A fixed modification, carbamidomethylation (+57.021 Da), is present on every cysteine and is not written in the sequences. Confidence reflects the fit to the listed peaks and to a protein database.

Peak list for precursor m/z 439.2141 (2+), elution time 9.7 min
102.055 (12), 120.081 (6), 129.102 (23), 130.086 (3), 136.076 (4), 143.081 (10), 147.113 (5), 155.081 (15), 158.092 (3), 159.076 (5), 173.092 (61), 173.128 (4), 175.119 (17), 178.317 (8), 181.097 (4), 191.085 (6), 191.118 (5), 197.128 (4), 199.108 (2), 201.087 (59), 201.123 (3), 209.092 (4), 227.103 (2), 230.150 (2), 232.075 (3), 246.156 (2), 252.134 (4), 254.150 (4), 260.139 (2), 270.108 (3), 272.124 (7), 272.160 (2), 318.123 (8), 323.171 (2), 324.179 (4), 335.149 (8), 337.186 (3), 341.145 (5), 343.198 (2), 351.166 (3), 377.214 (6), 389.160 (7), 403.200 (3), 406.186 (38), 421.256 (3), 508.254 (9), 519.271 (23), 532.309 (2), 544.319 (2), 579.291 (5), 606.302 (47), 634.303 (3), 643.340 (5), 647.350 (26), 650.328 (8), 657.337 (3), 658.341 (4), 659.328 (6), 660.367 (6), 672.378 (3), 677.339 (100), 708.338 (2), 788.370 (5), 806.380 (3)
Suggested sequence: AEASIACR
Probability: 75%
Close rivals: AEASLACR 25%
Mass alone cannot separate the I and L versions.
Peak labels, assuming the first:
102.055 12 imm. E
120.081 6 ?
129.102 23 ?
130.086 3 ?
136.076 4 ?
143.081 10 ?
147.113 5 ?
155.081 15 ?
158.092 3 y1-NH3
159.076 5 AS internal
173.092 61 a2
173.128 4 SI-CO internal
175.119 17 y1
178.317 8 ?
181.097 4 ?
191.085 6 ?
191.118 5 ?
197.128 4 ?
199.108 2 ?
201.087 59 b2
201.123 3 SI internal
209.092 4 ?
227.103 2 ?
230.150 2 ?
232.075 3 AC internal
246.156 2 ?
252.134 4 ?
254.150 4 ASI-H2O internal
260.139 2 y4²⁺
270.108 3 ?
272.124 7 b3
272.160 2 ASI internal
318.123 8 y2-NH3
323.171 2 ?
324.179 4 ?
335.149 8 y2
337.186 3 ?
341.145 5 b4-H2O
343.198 2 ASIA internal
351.166 3 ?
377.214 6 ?
389.160 7 y3-NH3
403.200 3 ?
406.186 38 y3
421.256 3 ?
508.254 9 ?
519.271 23 y4
532.309 2 ?
544.319 2 ?
579.291 5 ?
606.302 47 y5
634.303 3 ?
643.340 5 ?
647.350 26 ?
650.328 8 ?
657.337 3 ?
658.341 4 ?
659.328 6 y6-H2O
660.367 6 ?
672.378 3 ?
677.339 100 y6
708.338 2 ?
788.370 5 y7-H2O
806.380 3 y7

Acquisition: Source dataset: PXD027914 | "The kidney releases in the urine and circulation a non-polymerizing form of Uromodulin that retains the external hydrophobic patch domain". Enzymatic digestion was performed using trypsin. These are HCD spectra.